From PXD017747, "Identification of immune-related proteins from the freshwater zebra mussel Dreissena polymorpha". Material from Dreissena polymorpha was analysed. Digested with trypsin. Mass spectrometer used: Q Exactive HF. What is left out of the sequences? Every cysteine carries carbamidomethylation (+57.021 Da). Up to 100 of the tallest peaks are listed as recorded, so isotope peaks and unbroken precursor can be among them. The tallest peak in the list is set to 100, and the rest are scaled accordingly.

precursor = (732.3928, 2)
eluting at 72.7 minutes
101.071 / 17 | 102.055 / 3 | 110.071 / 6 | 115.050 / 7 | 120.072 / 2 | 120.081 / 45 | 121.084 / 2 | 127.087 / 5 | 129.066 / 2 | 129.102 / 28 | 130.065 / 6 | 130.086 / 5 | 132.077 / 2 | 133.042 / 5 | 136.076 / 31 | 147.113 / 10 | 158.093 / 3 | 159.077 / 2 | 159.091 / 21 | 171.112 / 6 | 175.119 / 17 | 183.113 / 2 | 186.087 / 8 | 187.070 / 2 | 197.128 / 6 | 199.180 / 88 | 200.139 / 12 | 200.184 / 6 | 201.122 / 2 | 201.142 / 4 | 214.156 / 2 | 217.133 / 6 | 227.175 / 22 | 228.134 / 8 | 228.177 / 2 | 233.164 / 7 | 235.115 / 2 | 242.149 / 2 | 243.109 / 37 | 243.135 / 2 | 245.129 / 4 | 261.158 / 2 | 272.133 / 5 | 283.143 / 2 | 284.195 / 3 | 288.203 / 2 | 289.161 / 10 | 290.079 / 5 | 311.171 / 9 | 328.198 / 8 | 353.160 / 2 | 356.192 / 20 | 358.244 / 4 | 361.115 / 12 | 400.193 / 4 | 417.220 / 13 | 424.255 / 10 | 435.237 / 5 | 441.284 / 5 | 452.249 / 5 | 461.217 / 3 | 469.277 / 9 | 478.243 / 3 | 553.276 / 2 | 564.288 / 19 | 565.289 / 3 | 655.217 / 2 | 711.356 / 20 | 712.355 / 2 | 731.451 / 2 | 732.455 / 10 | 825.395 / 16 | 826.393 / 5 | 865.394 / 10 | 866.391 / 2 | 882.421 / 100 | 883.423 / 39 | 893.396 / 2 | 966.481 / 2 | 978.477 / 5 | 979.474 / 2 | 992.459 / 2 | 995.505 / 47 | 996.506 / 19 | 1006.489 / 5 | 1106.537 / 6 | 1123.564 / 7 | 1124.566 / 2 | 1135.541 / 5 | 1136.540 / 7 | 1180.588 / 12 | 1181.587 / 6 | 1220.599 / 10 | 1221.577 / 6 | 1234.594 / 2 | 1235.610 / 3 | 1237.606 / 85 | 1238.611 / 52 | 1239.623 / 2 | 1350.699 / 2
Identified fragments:
y(1) +R	175.119
y(2) +N	289.161
y(3) +Q	417.220
y(4) +F	564.288
y(5) +F	711.356
y(6) +N	825.395
y(7) +G	882.421
y(8) +I	995.505
y(9) +Q	1123.564
y(10) +G	1180.588
y(11) +G	1237.606
y(12) +I	1350.699
b(2) +LI	227.175
b(3) +G	284.195
b(5) +GQ	469.277
y(1)-NH3	158.093
y(2)-NH3	272.133
y(3)-NH3	400.193
y(7)-NH3	865.394
y(8)-NH3	978.477
y(9)-NH3	1106.537
b(5)-NH3	452.249
a(2)	199.180
a(5)	441.284
GG internal	115.050
IG internal	171.112
GQ internal	186.087
QI-CO internal	214.156
IGG internal	228.134
QI internal	242.149
QN internal	243.109
IGGQ internal	356.192
immonium Q	101.071
immonium F	120.081
immonium F 13C	121.084
a(2) 13C	200.184
b(2) 13C	228.177
y(4) 13C	565.289
y(5) 13C	712.355
y(6) 13C	826.393
y(7)-NH3 13C	866.391
y(7) 13C	883.423
y(8)-NH3 13C	979.474
y(8) 13C	996.506
y(9) 13C	1124.566
y(10) 13C	1181.587
y(11) 13C	1238.611
y(11) 13C2	1239.623
Likeliest peptide: LIGGQIGNFFQNR (0.99)
Formula: C66H102N20O18
Calculated mass: 1462.7681 Da
Precursor error: +2.0 ppm
Bonds covered: 12 of 12
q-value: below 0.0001
From protein: Uncharacterized protein (DPMN_045064, A0A9D4HX05)
Location: 79-91
Residues the ladder does not order: none